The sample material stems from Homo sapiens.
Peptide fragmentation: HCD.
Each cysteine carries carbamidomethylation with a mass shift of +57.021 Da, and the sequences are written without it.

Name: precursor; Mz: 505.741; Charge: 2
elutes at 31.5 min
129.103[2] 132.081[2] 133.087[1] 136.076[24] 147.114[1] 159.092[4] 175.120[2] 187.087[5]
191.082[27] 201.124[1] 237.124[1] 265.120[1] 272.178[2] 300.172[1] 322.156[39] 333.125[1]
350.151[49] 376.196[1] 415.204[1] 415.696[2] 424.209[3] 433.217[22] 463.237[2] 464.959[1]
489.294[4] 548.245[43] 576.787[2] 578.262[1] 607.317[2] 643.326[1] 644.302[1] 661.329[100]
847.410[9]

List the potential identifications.
YWIDGSNR [99%]

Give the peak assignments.
661.329 is y(6) | 350.151 is b(2) | 548.245 is y(5) | 322.156 is a(2) | 136.076 is Imm-Y | 433.217 is y(4) | 847.410 is y(7) | 159.092 is Imm-W | 424.209 is y(7)^2 | 463.237 is b(3) | 272.178 is internal WI-28 | 415.696 is y(7)-17^2 | 175.120 is y(1) | 644.302 is y(6)-17 | 376.196 is y(3) | 300.172 is internal WI | 643.326 is y(6)-18 | 578.262 is b(4) | 415.204 is y(4)-18